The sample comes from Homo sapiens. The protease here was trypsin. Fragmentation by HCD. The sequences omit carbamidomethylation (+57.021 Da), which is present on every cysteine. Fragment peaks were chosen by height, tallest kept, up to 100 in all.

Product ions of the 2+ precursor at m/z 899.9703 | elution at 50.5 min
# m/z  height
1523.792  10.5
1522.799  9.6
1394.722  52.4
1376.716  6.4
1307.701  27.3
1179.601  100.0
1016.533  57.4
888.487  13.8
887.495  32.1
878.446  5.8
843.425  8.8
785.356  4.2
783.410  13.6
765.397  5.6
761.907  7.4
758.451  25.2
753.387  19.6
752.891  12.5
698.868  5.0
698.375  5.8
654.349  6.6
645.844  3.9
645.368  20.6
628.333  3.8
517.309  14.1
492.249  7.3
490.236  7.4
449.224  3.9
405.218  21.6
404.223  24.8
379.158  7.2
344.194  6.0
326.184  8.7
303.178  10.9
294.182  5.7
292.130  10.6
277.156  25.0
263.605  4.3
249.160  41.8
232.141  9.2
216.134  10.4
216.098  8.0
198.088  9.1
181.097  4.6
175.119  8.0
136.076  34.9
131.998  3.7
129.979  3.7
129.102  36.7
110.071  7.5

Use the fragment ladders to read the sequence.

Taking the precursor at m/z 899.9703 with its charge of 2+, we get a neutral mass of 1797.926 Da.

y series, read from the C-terminus, starting from water plus a proton (19.018):
y1 175.119: +156.101 = R
y2 232.141: +57.022 = G
y3 303.178: +71.037 = A
y4 404.223: +101.045 = T
y5 517.309: +113.086 = L/I
y6 645.368: +128.059 = Q
y7 758.451: +113.083 = L/I
y8 887.495: +129.044 = E
y9 1016.533: +129.038 = E
y10 1179.601: +163.068 = Y
y11 1307.701: +128.100 = K
y12 1394.722: +87.021 = S
y13 1522.799: +128.077 = Q
The last y ion falls 276.13 short of MH+, which corresponds to possibly L/I + Y (order not shown)

b series | from N-terminus | start H+ (1.007):
b2 277.156: +276.149 = possibly L/I + Y (order not shown)
b3 405.218: +128.062 = Q
b4 492.249: +87.031 = S
b6 783.410: +291.161 = possibly K + Y (order not shown)

So far the sequence reads [gap 276.149]QSKYEELQLTAGR, with masses in place of the unread parts. Any L could be I.

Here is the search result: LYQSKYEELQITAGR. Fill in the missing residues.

276.149 = LY (calculated 276.147)
The whole peptide comes to 1797.926 Da, against 1797.926 measured.

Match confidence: 0.99
Marked peaks:
imm(Y) 136.076
y1 175.119
int. QS-H2O 198.088
int. QS 216.098
int. SK 216.134
y2 232.141
a2 249.160
b2 277.156
int. YQ 292.130
y3 303.178
int. QSK-H2O 326.184
int. QSK 344.194
y4 404.223
b3 405.218
b4 492.249
y5 517.309
y6-NH3 628.333
y6 645.368
y11-NH3++ 645.844
y11++ 654.349
b11++ 698.375
y13-H2O++ 752.891
y13-NH3++ 753.387
y7 758.451
y13++ 761.907
b6-H2O 765.397
b6 783.410
y14++ 843.425
y8 887.495
y9 1016.533
y10 1179.601
y11 1307.701
y12-H2O 1376.716
y12 1394.722
y13 1522.799
y13 iso1 1523.792